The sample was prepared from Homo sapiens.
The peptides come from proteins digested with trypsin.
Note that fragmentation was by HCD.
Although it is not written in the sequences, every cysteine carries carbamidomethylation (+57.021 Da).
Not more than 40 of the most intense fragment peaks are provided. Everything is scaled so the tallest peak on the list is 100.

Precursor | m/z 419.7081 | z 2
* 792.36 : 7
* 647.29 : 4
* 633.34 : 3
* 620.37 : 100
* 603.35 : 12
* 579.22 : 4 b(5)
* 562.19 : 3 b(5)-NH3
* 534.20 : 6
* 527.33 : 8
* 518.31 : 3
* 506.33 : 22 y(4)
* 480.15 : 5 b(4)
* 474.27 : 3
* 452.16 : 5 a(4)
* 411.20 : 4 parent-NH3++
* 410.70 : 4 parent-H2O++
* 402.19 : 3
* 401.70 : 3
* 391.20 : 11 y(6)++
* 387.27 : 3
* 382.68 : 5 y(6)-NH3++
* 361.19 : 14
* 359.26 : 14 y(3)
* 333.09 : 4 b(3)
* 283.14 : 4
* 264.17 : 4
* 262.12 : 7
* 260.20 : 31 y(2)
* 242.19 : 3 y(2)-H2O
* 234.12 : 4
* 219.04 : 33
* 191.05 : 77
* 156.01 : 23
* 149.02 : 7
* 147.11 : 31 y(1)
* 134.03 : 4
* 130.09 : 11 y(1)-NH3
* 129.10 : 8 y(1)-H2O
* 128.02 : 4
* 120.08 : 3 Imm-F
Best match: GCN(deam)FVLK, probability 0.99
Theoretical neutral mass: 837.4055 Da; Precursor mass error: -4.6 ppm; Explained intensity: 33%; Backbone bonds with an ion: 5 of 6; Source protein: 4'-phosphopantetheine phosphatase (PANK4, Q9NVE7)